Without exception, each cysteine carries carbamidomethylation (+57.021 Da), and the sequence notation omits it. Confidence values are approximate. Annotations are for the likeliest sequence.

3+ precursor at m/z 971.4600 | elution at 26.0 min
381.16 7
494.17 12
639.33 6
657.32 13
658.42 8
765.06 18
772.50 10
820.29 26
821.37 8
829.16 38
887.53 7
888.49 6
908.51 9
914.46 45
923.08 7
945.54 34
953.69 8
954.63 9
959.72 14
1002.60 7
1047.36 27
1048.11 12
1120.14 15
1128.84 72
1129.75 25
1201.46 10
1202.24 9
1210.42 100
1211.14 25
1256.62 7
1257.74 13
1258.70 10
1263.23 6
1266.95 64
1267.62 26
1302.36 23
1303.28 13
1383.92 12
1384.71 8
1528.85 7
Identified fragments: 772.50 [y6] | 887.53 [y7] | 1002.60 [y8] | 1528.85 [y13] | 765.06 [y13(2+)] | 829.16 [y14(2+)] | 1047.36 [y18(2+)] | 1128.84 [y19(2+)] | 1210.42 [y20(2+)] | 1266.95 [y21(2+)] | 1302.36 [y22(2+)] | 914.46 [y23(3+)] | 381.16 [b4] | 494.17 [b5] | 657.32 [b6] | 820.29 [b7] | 1256.62 [b11] | 1383.92 [b24(2+)] | 923.08 [b24(3+)] | 1257.74 [y21-H2O(2+)] | 639.33 [b6-H2O] | 1201.46 [y20-H2O(2+) or y20-NH3(2+)] | 821.37 [b7 iso1]
Putative peptide: GDHALYYGTYDKPSVQDDDRVQIEK (confidence 90%)
Modifications: none | Theoretical neutral mass: 2911.3624 Da | Precursor mass error: -1.5 ppm | Matched intensity: 70% | Protein's organism: Trypanosoma brucei | Observed mass: 2911.358 Da | Order taken from the database: G1-D2, G8-D11, P13-D17, R20-E24

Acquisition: Taxonomy: Trypanosoma brucei brucei TREU927. Reduction (TCEP), alkylation (iodoacetamide), Lys-C and trypsin digestion, Sep-Pak tC18 cleanup; LC-MS/MS on LTQ Orbitrap Elite, 120,000 resolution MS1, ion trap fragmentation. Recorded for this sample: strain: TREU927; material: affinity-purified mitoribosomal small subunit assembly intermediate. Digested with trypsin. Spectra from LTQ Orbitrap Elite. The fragment scans are low resolution (about ±0.5 m/z).